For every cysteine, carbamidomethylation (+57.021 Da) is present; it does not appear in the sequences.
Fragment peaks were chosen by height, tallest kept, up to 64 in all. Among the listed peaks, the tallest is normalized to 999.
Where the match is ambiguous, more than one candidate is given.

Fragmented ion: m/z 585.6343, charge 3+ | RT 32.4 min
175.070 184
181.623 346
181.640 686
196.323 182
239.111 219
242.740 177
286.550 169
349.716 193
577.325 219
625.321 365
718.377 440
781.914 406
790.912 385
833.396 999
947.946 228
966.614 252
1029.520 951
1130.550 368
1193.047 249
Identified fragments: 718.377 is y6; 833.396 is y7; 1029.520 is y9; 1130.550 is y10; 790.912 is y14(2+); 175.070 is b2; 625.321 is b6; 781.914 is y14-H2O(2+); 239.111 is int HT
Peptide call: SSSLLHTPVDLNNETK (confidence 90%)
Elemental formula: C74H123N21O28
Precursor mass error: -2.0 ppm
Intensity explained: 62%
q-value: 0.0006
Measured neutral mass: 1753.881 Da
Cleavage: one end was not made by the enzyme
Order taken from the database: S3-H6, P8-V9, L11-K16

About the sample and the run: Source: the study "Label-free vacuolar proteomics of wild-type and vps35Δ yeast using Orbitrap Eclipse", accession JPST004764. The sample material stems from Saccharomyces cerevisiae. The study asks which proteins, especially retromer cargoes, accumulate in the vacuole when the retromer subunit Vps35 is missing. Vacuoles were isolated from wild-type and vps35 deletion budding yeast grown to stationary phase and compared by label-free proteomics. Conditions of this sample: strain: BY4741; material: isolated vacuoles; genotype: wild type; time: stationary phase. Digestion protease: trypsin. Setup: Orbitrap Eclipse, HCD.